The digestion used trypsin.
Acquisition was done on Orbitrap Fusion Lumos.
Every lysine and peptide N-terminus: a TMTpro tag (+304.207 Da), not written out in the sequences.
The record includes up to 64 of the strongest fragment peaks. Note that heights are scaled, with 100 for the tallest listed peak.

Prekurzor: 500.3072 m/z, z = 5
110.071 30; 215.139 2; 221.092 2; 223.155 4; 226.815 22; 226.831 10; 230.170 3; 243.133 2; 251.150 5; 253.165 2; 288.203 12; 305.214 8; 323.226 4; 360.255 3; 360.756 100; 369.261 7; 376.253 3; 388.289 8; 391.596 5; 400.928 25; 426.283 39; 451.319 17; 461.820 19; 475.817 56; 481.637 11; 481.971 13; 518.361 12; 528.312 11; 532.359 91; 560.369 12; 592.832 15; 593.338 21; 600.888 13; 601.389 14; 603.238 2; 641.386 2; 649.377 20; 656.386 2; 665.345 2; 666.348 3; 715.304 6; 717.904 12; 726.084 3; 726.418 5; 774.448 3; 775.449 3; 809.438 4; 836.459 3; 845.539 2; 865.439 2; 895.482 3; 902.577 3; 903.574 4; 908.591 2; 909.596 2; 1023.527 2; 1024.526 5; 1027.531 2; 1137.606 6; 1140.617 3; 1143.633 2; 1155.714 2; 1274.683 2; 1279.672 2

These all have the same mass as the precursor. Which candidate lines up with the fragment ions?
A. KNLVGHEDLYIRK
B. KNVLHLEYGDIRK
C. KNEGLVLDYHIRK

B, which is KNVLHLEYGDIRK. The matched b and y ions number 7 for A, 15 for B and 5 for C.

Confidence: high
Peak labels: 360.76 (y3++) | 532.36 (b4++) | 475.82 (b3++) | 426.28 (b2++) | 110.07 (imm. H) | 400.93 (b5+++) | 593.34 (b10+++) | 649.38 (y8++) | 451.32 (y1) | 592.83 (y7++) | 601.39 (b5++ M+1) | 481.97 (b7+++ M+1) | 600.89 (b5++) | 717.90 (y9++) | 481.64 (b7+++) | 528.31 (y6++) | 305.21 (tag ion) | 369.26 (b1++) | 251.15 (int. LH) | 223.16 (int. LH-CO) | 774.45 (y10++) | 215.14 (int. LE-CO) | 243.13 (int. LE) | 221.09 (int. YG)